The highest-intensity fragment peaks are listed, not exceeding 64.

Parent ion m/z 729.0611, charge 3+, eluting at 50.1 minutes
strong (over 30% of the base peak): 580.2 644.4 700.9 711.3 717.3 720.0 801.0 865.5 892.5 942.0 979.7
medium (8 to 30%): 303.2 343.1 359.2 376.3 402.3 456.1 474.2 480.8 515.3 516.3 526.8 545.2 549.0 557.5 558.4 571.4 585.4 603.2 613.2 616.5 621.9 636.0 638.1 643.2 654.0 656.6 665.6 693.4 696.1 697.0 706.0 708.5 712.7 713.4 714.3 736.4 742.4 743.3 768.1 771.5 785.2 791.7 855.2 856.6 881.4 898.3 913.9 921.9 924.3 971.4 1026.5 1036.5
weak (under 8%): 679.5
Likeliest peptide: LNDLEEALQQAK[TMT6plex]EDLAR - 99%
Theoretical neutral mass: 2184.1589 Da
Backbone bonds with an ion: 12 of 16
Protein match: Keratin, type II cytoskeletal 2 epidermal (KRT2, P35908)
Protein positions: 442-458
Neutral mass: 2184.161 Da
Labelled peaks: 343.1 [b3], 359.2 [y3], 474.2 [y4], 580.2 [y8^2], 603.2 [y5], 644.4 [y9^2], 700.9 [y10^2], 736.4 [y11^2], 801.0 [y12^2], 856.6 [b13^2 or y13-H2O^2], 865.5 [y13^2], 898.3 [b8], 979.7 [y15^2], 1026.5 [b9], 1036.5 [y16^2]

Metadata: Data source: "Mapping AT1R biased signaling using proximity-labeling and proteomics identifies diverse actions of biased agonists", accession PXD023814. The sample was taken from Homo sapiens. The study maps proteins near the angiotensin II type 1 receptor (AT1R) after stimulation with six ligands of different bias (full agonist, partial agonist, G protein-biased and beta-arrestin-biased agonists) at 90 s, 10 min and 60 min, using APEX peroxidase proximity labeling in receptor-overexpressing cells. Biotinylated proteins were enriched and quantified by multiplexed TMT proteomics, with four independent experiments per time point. Sample conditions: material: cells (streptavidin-enriched proximity-labeled proteins); genotype: doxycycline-inducible AT1R-APEX overexpression; extract: biotin-streptavidin enrichment; method: TMT multiplexed labeling, Orbitrap. Protein cleavage by trypsin. Ion dissociation was performed by CID. Low-resolution MS/MS; allow 0.5 m/z on fragment masses.